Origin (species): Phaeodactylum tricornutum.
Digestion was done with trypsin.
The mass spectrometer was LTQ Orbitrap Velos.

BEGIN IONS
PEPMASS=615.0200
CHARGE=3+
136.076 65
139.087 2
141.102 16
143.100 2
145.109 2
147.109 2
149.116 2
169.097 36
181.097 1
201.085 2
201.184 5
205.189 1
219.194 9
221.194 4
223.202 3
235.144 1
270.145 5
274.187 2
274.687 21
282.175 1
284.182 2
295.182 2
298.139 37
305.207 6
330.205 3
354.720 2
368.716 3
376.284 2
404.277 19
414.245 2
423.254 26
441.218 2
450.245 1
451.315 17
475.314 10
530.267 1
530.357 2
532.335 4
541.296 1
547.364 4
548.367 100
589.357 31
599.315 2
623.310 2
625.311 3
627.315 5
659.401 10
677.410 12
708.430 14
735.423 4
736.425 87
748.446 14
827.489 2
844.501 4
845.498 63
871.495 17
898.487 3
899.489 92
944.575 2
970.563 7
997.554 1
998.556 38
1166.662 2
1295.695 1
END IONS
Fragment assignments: 451.315 = y1 +K[iTRAQ8plex]; 548.367 = y2 +P; 274.687 = y2++; 677.410 = y3 +E; 748.446 = y4 +A; 845.498 = y5 +P; 423.254 = y5++; 944.575 = y6 +V; 404.277 = b1 +[iTRAQ8plex]-V; 475.314 = b2 +A; 532.335 = b3 +G; 589.357 = b4 +G; 736.425 = b5 +F; 899.489 = b6 +Y; 998.556 = b7 +V; 1295.695 = b10 +PAE; 530.357 = y2-H2O; 659.401 = y3-H2O; 330.205 = y3-H2O++; 827.489 = y5-H2O; 414.245 = y5-H2O++; 376.284 = a1; 708.430 = a5; 871.495 = a6; 970.563 = a7; 141.102 = internal-PA-CO; 169.097 = internal-PA; 201.085 = internal-AE; 298.139 = internal-PAE; 136.076 = imm Y
Call: [iTRAQ8plex]-VAGGFYVPAEPK[iTRAQ8plex] - 99%
PTMs: an iTRAQ 8-plex tag on the N-terminus and an iTRAQ 8-plex tag on K12 | Chemical formula: C73[13C]14H135N19[15N]2O22 | Error: -6.5 ppm | Matched intensity: 89% | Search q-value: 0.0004 | Neutral mass: 1842.038 Da